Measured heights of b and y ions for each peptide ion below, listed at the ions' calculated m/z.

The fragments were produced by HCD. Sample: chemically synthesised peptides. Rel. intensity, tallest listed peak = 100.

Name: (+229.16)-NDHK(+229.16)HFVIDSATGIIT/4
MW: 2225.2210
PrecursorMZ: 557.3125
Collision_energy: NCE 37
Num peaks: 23
120.066 51 y1
233.150 38 y2
364.210 25 b5³⁺
413.233 73 b6³⁺
446.256 87 b7³⁺
459.240 34 b2
477.282 38 b4²⁺
483.950 51 b8³⁺
522.293 100 b9³⁺
545.812 43 b5²⁺
551.303 83 b10³⁺
574.982 31 b11³⁺
608.665 9 b12³⁺
619.346 51 b6²⁺
627.672 40 b13³⁺
668.880 45 b7²⁺
725.422 22 b8²⁺
782.935 48 b9²⁺
826.451 22 b10²⁺
861.970 20 b11²⁺
890.483 8 y9
941.005 55 b13²⁺
942.015 22 y15²⁺

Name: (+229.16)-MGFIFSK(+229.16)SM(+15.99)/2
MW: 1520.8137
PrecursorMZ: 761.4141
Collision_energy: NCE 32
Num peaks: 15
166.053 6 y1
361.211 65 b1
418.232 32 b2
565.301 80 b3
610.343 7 y3
635.375 86 b7²⁺
678.385 86 b4
678.891 100 b8²⁺
697.375 23 y4
825.453 46 b5
844.444 41 y5
912.485 22 b6
957.528 18 y6
1104.596 9 y7
1161.618 28 y8

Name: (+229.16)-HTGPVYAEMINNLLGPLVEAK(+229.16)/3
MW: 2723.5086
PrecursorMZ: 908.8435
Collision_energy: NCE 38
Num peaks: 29
361.213 14 b5²⁺
367.229 10 b1
376.276 23 y1
442.745 22 b6²⁺
447.313 31 y2
468.277 6 b2
478.264 32 b7²⁺
525.298 7 b3
542.785 100 b8²⁺
576.355 42 y3
608.305 39 b9²⁺
664.847 9 b10²⁺
675.424 23 y4
721.419 21 b5
721.869 13 b11²⁺
778.890 13 b12²⁺
788.508 5 y5
835.432 9 b13²⁺
884.483 13 b6
885.561 30 y6
942.582 44 y7
955.520 8 b7
1055.666 19 y8
1084.562 15 b8
1168.750 1 y9
1215.603 10 b9
1328.687 4 b10
1396.836 2 y11
1556.773 1 b12